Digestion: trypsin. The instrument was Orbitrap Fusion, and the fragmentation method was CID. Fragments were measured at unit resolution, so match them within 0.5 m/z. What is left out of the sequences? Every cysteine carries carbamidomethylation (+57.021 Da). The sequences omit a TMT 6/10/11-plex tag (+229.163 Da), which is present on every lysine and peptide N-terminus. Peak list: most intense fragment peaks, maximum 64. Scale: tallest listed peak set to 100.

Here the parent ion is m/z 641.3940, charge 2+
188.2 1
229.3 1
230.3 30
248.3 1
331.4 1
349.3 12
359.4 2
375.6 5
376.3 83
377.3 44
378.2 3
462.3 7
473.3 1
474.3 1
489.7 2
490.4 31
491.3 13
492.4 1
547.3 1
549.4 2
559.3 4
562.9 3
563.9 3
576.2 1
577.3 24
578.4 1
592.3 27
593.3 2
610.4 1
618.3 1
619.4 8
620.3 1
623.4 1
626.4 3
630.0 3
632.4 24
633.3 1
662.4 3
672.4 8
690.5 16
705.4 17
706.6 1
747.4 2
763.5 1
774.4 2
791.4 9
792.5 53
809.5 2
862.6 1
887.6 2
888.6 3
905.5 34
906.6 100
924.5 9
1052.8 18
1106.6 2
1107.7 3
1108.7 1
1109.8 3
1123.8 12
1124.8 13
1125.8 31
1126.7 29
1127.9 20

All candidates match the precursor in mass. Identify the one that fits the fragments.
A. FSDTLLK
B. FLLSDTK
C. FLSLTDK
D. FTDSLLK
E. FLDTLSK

C, sequence FLSLTDK.

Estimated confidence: 99%
Matched peaks:
ion	m/z
y1	376.3
y2	491.3
y3	592.3
y4	705.4
y5	792.5
y6	905.5
b2	490.4
b3	577.3
b4	690.5
b5	791.4
b6	906.6
y1-17	359.4
b3-18	559.3
b4-18	672.4
a1	349.3
a2	462.3
a3	549.4
a4	662.4
prec-18(2+)	632.4
y2 13C	492.4
b3 13C	578.4
y3 13C	593.3
y4 13C	706.6